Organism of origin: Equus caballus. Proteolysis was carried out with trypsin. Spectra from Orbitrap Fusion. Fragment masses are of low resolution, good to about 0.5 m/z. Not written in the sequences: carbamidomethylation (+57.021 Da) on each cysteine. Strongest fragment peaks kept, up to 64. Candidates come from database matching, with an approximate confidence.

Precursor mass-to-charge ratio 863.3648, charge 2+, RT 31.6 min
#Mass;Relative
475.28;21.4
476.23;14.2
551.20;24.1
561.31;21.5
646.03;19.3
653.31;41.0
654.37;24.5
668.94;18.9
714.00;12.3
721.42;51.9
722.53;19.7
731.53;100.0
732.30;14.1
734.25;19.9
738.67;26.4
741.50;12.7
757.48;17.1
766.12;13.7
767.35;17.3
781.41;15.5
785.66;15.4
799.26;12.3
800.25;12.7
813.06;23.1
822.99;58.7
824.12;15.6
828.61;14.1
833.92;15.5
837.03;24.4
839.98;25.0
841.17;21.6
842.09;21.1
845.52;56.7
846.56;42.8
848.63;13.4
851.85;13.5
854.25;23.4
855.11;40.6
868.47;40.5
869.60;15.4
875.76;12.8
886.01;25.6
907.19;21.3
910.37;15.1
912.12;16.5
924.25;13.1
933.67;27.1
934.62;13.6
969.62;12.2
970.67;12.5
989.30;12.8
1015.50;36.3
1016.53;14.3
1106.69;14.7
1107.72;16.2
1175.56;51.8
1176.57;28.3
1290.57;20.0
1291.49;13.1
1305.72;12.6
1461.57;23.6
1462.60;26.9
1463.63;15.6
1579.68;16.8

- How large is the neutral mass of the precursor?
  That works out to 1724.715 Da: (m/z − 1.00728) × 2.

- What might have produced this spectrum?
  TYGNDCFFCSEVVK
ID confidence: confident
Alternative assignments: none found

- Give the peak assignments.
  y5 at 561.31, y6 at 721.42, y7 at 868.47, y8 at 1015.50, y9 at 1175.56, y10 at 1290.57, y10 2+ at 646.03, y12 at 1461.57, y12 2+ at 731.53, y13 2+ at 813.06, b5 at 551.20, b13 at 1579.68, b12-H2O at 1462.60, precursor-H2O 2+ at 854.25, y6 isotope at 722.53, y7 isotope at 869.60, y8 isotope at 1016.53, y9 isotope at 1176.57, y10 isotope at 1291.49, b12-H2O isotope at 1463.63

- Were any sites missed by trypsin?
  No, none.

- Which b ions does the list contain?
  b5 and b13.

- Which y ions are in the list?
  y5, y6, y7, y8, y9, y10, y12 and y13.